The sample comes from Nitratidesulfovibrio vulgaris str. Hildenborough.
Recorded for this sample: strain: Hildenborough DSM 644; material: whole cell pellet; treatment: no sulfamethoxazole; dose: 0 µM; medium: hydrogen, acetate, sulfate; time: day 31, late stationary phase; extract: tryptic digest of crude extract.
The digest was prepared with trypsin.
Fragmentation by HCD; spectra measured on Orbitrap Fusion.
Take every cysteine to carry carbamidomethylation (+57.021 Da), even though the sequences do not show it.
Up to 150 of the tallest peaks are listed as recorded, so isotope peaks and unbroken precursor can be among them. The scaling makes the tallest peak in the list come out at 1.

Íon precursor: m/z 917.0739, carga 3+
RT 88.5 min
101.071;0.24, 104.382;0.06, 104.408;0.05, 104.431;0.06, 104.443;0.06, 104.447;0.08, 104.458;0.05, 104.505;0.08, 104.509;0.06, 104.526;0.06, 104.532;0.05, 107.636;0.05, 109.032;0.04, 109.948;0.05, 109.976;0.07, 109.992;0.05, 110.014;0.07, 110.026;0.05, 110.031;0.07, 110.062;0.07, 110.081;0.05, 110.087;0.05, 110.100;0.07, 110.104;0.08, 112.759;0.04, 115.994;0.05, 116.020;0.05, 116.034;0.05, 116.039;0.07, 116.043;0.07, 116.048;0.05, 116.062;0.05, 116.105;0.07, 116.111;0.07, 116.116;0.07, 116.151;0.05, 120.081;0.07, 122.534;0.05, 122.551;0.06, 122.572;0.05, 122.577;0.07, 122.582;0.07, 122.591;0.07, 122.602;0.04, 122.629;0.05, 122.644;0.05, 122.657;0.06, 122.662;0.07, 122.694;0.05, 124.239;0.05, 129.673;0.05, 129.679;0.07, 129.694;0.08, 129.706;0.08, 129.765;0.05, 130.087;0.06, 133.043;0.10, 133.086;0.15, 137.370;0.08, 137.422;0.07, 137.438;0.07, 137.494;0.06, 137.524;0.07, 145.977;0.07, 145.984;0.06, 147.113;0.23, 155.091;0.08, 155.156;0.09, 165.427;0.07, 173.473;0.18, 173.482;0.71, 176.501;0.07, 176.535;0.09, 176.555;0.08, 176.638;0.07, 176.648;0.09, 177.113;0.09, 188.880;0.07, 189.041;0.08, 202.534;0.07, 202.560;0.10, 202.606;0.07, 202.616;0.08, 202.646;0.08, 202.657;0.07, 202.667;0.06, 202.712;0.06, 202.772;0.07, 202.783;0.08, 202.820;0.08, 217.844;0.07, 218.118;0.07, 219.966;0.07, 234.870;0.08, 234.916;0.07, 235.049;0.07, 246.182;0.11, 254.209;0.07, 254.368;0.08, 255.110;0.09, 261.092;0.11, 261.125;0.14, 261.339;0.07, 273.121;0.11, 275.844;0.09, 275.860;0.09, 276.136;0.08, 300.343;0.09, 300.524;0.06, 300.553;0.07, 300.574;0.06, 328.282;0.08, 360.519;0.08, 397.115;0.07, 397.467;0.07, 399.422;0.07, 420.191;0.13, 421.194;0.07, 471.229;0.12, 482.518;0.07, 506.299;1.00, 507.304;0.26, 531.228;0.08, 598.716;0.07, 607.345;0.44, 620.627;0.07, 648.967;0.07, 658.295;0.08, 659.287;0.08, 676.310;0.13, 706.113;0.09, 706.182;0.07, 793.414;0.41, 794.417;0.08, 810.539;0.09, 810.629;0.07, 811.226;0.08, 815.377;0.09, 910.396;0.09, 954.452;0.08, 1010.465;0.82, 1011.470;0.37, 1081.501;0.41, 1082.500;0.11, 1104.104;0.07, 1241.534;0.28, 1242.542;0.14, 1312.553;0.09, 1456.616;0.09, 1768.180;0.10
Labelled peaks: [(101.071, "imm. Q"), (120.081, "imm. F"), (130.087, "y1-17"), (133.043, "imm. C(cam)"), (147.113, "y1"), (246.182, "y2"), (255.110, "b3-18"), (273.121, "b3"), (420.191, "b4"), (421.194, "b4 13C"), (471.229, "internal PLME"), (506.299, "y4"), (507.304, "y4 13C"), (531.228, "b5-17"), (607.345, "y5"), (658.295, "b6-18"), (659.287, "b6-17"), (676.310, "b6"), (793.414, "y7"), (794.417, "y7 13C"), (1010.465, "y9"), (1011.470, "y9 13C"), (1081.501, "y10"), (1082.500, "y10 13C"), (1241.534, "y11"), (1242.542, "y11 13C"), (1312.553, "y12"), (1456.616, "y14")]
Call: GSQFQQPLMEFSGACAGCGETPYVK, 99%
PTMs: only the fixed ones
Formula: C118H177N31O39S3
Theoretical neutral mass: 2748.1982 Da
Bond coverage: 13 of 24
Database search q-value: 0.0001
From protein: Pyruvate:ferredoxin oxidoreductase (poR, Q726T1)
Species: Nitratidesulfovibrio vulgaris
Measured neutral mass: 2748.200 Da
Stretches of unproven order: G1-Q3, P7-F11, S12-G13, G17-C18, G19-E20, P22-Y23